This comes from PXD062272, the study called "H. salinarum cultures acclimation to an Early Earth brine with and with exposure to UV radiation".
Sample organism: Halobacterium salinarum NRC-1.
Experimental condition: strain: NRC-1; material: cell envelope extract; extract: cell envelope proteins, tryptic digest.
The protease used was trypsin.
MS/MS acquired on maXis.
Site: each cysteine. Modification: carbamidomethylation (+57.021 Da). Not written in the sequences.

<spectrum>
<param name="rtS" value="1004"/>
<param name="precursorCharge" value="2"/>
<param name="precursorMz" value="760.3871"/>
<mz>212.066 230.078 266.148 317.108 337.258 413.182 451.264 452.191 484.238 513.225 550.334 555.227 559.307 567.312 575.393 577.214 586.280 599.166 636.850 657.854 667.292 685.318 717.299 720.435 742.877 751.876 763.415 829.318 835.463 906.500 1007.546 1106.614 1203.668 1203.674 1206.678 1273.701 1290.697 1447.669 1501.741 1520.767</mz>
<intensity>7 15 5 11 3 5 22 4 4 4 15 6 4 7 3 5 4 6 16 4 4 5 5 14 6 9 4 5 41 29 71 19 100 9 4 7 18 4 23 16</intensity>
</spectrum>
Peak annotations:
ion	m/z
y3	451.264
y4	550.334
y6	720.435
y7	835.463
y8	906.500
y9	1007.546
y10	1106.614
y11	1203.674
y12	1290.697
b2	230.078
b3	317.108
b5	513.225
b7	685.318
y12-18^2	636.850
b2-18	212.066
prec-17^2	751.876
internal PVTAD	484.238
Call: DNSPVTADAVVYIR, 99%
Modified residues: none
Calculated mass: 1518.7678 Da
Backbone bonds with an ion: 9 of 13
Protein match: Bifunctional short chain isoprenyl diphosphate synthase (ids, Q9HSA8)
Residues: 103-116
Species: Halobacterium salinarum
Precursor neutral mass: 1518.760 Da